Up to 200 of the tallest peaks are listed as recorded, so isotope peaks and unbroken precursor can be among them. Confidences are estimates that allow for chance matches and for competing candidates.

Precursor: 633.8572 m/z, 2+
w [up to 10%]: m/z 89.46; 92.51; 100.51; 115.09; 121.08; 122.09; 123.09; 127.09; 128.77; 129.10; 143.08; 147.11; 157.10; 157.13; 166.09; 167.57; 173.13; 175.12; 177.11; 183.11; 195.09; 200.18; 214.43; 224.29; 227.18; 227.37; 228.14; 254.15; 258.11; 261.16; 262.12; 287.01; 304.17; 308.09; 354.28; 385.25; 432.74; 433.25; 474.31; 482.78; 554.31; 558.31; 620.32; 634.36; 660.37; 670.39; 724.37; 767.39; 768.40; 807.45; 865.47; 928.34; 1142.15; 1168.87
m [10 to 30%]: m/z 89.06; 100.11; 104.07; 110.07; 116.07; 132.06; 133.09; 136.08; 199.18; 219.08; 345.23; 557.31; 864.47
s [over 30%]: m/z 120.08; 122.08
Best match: [+43.0058]-LFVGHLPDGLR
Estimated probability: 0.90
Formula: C58H91N17O15 | Calculated mass: 1265.6881 Da | Precursor error: +9.3 ppm | Precursor neutral mass: 1265.700 Da | Residues whose order the peaks leave open: G4-H5, G9-L10
Identified fragments: [(120.08, "immonium F"), (557.31, "y5"), (345.23, "y3"), (864.47, "y8"), (110.07, "immonium H"), (129.10, "a1"), (304.17, "b2"), (670.39, "y6"), (807.45, "b7"), (175.12, "y1"), (558.31, "y5 isotope"), (157.10, "b1"), (865.47, "y8 isotope"), (121.08, "immonium F isotope"), (432.74, "y8++")]

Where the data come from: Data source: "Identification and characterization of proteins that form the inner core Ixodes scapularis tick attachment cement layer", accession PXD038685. Species in the dataset: Ixodes scapularis and Oryctolagus cuniculus. Recorded for this sample: extract: urea protein extract, trypsin digest. The peptides result from digestion with trypsin. Instrument = Q Exactive HF.